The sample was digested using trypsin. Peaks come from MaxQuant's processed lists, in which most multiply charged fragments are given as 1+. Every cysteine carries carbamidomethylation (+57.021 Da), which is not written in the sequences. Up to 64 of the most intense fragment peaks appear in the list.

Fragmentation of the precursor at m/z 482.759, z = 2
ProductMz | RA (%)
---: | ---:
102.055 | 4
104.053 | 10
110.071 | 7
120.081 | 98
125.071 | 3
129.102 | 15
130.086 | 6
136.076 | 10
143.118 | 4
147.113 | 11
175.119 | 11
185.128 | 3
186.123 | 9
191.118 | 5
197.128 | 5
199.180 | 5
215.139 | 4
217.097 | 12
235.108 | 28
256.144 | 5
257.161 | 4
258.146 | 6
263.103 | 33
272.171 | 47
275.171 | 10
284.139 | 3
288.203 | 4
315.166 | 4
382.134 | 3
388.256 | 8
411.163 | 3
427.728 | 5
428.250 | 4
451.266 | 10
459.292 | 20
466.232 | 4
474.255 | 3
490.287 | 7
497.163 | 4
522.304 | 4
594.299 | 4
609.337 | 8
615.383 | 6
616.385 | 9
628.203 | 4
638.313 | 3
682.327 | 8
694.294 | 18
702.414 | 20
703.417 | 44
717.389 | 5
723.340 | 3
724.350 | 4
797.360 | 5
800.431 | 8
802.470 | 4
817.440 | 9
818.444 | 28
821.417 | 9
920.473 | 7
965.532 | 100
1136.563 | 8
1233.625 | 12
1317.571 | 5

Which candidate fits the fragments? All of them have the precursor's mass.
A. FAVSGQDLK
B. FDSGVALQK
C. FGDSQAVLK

B; FDSGVALQK. Looking at matched b and y ions, we get 2 for A, 8 for B and 2 for C.

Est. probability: 99%
Fragment ions: 120.081 = immonium F, 263.103 = b2, 235.108 = a2, 702.414 = y7, 459.292 = y4, 129.102 = y1-H2O, 147.113 = y1, 275.171 = y2, 817.440 = y8, 388.256 = y3, 130.086 = y1-NH3, 258.146 = y2-NH3, 615.383 = y6, 315.166 = internal SGVA, 257.161 = y2-H2O